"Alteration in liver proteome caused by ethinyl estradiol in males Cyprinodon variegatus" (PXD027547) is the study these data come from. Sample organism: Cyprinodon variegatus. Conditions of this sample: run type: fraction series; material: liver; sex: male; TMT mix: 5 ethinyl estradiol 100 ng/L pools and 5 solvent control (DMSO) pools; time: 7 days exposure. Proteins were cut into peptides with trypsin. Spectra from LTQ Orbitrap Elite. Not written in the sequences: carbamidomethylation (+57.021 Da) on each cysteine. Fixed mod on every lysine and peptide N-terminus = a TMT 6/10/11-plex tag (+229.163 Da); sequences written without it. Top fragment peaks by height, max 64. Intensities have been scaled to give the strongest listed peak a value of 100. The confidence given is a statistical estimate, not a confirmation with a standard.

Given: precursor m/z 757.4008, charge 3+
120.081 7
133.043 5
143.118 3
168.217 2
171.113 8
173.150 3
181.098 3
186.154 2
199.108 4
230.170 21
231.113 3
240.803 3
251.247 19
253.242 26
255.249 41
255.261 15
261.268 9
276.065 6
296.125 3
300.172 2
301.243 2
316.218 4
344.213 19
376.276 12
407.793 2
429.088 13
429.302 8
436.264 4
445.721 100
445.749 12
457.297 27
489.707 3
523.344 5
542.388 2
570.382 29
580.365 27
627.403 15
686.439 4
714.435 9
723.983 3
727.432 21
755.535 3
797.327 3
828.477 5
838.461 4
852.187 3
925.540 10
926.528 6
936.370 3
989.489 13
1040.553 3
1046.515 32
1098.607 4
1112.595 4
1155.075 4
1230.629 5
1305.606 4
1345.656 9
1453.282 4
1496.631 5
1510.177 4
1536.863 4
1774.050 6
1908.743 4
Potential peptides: {"NLLGSCDGIADPTFGFK": "almost certain"}
PTMs: only the fixed ones; Chemical formula: C96[13C]8H162N22[15N]2O30S; Theoretical neutral mass: 2269.1818 Da; Matched intensity: 49%; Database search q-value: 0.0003; Observed mass: 2269.181 Da; Residues whose order the peaks leave open: C6-D7, I9-A10
Peaks accounted for:
1046.515: b_8
570.382: b_3
457.297: b_2
580.365: y_3
727.432: y_4
230.170: tag ion
344.213: b_1
627.403: b_4
989.489: b_7
376.276: y_1
925.540: y_6
714.435: b_5
1345.656: b_11
171.113: LG internal
429.302: a_2
120.081: immonium F
276.065: CD internal
828.477: y_5
1230.629: b_10
133.043: immonium C(cam)
523.344: y_2
199.108: PT internal
686.439: a_5
316.218: a_1
143.118: LG-CO internal
1040.553: y_7
181.098: PT-H2O internal
542.388: a_3